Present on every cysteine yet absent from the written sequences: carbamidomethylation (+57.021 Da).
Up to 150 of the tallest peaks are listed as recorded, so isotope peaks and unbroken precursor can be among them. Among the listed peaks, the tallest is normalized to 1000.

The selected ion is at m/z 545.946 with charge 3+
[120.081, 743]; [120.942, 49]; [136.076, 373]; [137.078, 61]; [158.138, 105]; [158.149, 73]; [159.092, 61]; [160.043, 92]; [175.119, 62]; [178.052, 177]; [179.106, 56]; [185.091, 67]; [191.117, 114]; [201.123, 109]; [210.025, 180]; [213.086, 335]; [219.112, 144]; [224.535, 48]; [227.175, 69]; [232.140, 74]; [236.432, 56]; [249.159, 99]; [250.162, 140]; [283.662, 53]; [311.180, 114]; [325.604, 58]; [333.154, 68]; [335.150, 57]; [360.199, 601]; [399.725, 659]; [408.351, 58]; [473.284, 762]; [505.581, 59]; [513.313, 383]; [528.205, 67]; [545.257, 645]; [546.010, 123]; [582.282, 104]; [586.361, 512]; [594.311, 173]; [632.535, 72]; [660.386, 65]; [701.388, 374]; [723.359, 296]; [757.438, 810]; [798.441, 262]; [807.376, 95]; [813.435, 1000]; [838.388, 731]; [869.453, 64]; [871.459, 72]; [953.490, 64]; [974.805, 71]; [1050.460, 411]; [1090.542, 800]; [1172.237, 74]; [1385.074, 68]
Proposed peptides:
* GPRPWEDPDLLQGR	very strong, 99%
Modifications: none | Chemical formula: C72H110N22O22 | Protein: Cytochrome c oxidase assembly protein COX16 homolog, mitochondrial (COX16, Q9P0S2) | Residues: 83-96 | Organism: Homo sapiens | Precursor neutral mass: 1634.816 Da | Order not fixed by the main ion series: G1-R3, P4-W5
Matched peaks:
- 473.284: y4
- 838.388: b7
- 399.725: y7++
- 360.199: y3
- 586.361: y5
- 1050.460: b9
- 701.388: y6
- 213.086: DP internal
- 723.359: b6
- 798.441: y7
- 594.311: b5
- 311.180: b3
- 582.282: b10++
- 232.140: y2
- 227.175: LL internal
- 185.091: DP-CO internal
- 528.205: PWED internal
- 175.119: y1
- 159.092: imm(W)

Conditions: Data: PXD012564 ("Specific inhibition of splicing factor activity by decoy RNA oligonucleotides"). The biological material was derived from Homo sapiens. Sample conditions: strain: HEK293; material: nuclear extract; extract: biotinylated RNA oligonucleotide pull-down. The digestion used trypsin. Recorded on Q Exactive. The software merged each recognised isotope cluster into one peak at charge 1.